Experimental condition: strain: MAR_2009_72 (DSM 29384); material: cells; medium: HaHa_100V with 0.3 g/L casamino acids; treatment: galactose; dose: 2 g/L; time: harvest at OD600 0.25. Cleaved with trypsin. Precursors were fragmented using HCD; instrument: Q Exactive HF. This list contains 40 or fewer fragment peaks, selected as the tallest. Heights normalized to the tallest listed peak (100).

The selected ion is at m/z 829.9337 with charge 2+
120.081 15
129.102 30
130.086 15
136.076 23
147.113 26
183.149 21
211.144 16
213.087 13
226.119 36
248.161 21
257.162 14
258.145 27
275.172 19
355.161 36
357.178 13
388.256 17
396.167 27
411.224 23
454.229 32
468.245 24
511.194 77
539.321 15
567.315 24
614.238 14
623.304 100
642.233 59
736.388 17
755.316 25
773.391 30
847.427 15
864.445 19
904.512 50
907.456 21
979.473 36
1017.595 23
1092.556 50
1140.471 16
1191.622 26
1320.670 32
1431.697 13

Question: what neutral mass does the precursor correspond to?
1657.853 Da, obtained as 2 × (m/z − 1.00728).

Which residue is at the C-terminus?
That is lysine (K).

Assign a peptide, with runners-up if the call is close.
LPQEVLDQLPDYTK
Match confidence: secure, 99%

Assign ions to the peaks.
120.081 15 ?
129.102 30 y_1-H2O
130.086 15 y_1-NH3
136.076 23 immonium Y
147.113 26 y_1
183.149 21 a_2
211.144 16 b_2
213.087 13 PD internal
226.119 36 PQ internal
248.161 21 y_2
257.162 14 ?
258.145 27 ?
275.172 19 ?
355.161 36 PQE internal
357.178 13 QEV internal
388.256 17 ?
396.167 27 ?
411.224 23 y_3
454.229 32 PQEV internal
468.245 24 b_4
511.194 77 ?
539.321 15 a_5
567.315 24 b_5
614.238 14 ?
623.304 100 y_5
642.233 59 ?
736.388 17 y_6
755.316 25 ?
773.391 30 y_13²⁺
847.427 15 y_7-NH3
864.445 19 y_7
904.512 50 ?
907.456 21 ?
979.473 36 y_8
1017.595 23 ?
1092.556 50 y_9
1140.471 16 ?
1191.622 26 y_10
1320.670 32 y_11
1431.697 13 y_12-NH3